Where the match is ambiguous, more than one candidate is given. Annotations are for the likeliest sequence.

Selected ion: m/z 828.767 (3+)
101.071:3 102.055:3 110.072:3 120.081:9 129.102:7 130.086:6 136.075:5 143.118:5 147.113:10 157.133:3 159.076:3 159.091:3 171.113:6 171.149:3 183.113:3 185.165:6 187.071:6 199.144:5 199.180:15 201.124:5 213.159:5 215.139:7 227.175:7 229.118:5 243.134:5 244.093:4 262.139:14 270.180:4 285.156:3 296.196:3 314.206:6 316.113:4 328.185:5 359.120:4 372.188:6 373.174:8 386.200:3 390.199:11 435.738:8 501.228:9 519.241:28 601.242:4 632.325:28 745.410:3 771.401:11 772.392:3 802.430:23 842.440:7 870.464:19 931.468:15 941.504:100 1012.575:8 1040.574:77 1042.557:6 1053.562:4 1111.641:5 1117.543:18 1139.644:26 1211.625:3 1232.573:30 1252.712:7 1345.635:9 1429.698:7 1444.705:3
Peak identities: 941.504: b9, 1040.574: b10, 1232.573: y11, 519.241: y4, 632.325: y5, 1139.644: b11, 802.430: y7, 870.464: b8, 1117.543: y10, 931.468: y8, 199.180: int. II-CO, 262.139: y2, 771.401: b7, 390.199: y3, 147.113: y1, 501.228: y4-H2O, 1345.635: y12, 435.738: b8^2, 1012.575: a10, 373.174: y3-NH3, 1252.712: b12, 215.139: int. IE-CO, 129.102: y1-H2O, 227.175: int. II, 130.086: y1-NH3, 187.071: int. GE, 171.113: int. VA, 185.165: int. VL-CO, 372.188: y3-H2O, 199.144: int. VV, 1111.641: a11, 229.118: int. ID, 243.134: int. IE, 328.185: int. EVV, 213.159: int. VL, 201.124: int. ID-CO, 143.118: int. VA-CO, 316.113: int. GEE, 244.093: int. QD, 270.180: int. VVA, 1444.705: y13, 171.149: int. VV-CO, 157.133: a2, 745.410: y6, 386.200: b7^2, 159.076: int. GE-CO, 101.071: immonium Q, 102.055: immonium E, 772.392: y14^2
Peptide call: AIDRSEVVAVVLDGEEGIIEQDK (confidence 99%)
Formula: C106H178N28O40; Monoisotopic mass: 2483.2755 Da; Matched intensity: 90%; Backbone bonds with an ion: 15 of 22; Protein match: GTPase Der (der, P50743); Neutral mass: 2483.279 Da; Order not shown by the fragments: A1-V7, G14-E15

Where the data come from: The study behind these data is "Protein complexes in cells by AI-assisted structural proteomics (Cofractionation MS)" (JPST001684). The sample derives from Bacillus subtilis subsp. subtilis str. 168. Conditions of this sample: strain: 168. The digest was prepared with trypsin. Data were collected on Q Exactive.